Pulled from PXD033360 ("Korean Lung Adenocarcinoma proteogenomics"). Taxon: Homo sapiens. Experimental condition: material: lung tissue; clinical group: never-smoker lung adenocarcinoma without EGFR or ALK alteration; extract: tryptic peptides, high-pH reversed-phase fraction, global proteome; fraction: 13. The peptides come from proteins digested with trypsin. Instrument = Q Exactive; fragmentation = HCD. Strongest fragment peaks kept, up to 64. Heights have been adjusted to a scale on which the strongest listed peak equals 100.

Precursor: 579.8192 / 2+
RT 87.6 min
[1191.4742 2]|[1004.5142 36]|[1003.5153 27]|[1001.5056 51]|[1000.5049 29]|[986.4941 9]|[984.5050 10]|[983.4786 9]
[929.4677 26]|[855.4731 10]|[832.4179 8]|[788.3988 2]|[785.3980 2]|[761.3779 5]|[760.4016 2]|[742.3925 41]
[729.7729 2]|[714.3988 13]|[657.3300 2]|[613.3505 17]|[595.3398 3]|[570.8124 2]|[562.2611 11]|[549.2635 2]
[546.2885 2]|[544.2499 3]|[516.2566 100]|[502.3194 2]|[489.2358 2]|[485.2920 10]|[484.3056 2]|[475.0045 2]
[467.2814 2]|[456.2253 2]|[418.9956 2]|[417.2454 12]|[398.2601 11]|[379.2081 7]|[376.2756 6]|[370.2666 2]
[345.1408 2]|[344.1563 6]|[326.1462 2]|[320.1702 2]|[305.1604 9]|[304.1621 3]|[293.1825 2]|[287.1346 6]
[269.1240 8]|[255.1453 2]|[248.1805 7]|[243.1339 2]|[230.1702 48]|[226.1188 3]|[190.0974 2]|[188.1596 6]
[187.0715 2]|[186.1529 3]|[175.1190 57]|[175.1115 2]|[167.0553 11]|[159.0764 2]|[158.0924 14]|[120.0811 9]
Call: [TMT6plex]-PASQEIER (0.99)
Modified residues: a TMT 6/10/11-plex tag on the N-terminus; Elemental formula: C46[13C]4H84N13[15N]O17; Matched intensity: 39%; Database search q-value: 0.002; Observed mass: 1157.624 Da; Peptide ends: one end was not made by the enzyme; Residues the ladder does not order: none
Marked peaks:
- y1, 175.1190
- y2, 304.1621
- y3, 417.2454
- y4, 546.2885
- y6, 761.3779
- y7, 832.4179
- b2, 398.2601
- b3, 485.2920
- b4, 613.3505
- b5, 742.3925
- b6, 855.4731
- y1-NH3, 158.0924
- y2-NH3, 287.1346
- b3-H2O, 467.2814
- b4-H2O, 595.3398
- a2, 370.2666
- a5, 714.3988
- parent-H2O++, 570.8124
- internal SQE, 345.1408
- cleaved tag, 230.1702